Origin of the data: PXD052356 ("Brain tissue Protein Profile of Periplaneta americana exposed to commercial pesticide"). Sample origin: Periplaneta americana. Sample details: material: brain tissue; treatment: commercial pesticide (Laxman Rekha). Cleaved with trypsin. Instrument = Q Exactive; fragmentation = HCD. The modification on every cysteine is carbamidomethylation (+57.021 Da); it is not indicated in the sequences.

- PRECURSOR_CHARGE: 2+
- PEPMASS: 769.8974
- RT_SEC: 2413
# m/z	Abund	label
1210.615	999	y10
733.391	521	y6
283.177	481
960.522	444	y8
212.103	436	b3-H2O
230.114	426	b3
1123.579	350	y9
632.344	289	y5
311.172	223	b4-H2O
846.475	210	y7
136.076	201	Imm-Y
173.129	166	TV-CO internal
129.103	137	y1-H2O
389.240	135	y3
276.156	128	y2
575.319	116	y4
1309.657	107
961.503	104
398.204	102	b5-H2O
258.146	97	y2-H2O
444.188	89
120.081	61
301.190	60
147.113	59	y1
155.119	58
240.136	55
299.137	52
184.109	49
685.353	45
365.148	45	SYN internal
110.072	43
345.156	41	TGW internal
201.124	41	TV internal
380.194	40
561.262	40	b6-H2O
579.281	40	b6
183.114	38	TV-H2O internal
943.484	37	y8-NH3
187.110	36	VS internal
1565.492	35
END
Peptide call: AGTVSYNITGWLEK
Match confidence: very strong, 99%
Not ruled out: nothing close
Mods: none
Monoisotopic mass: 1537.7777 Da
Share of listed intensity explained: 81%
Neutral mass: 1537.780 Da
Peptide ends: one end was not made by the enzyme
Order taken from the database: A1-T3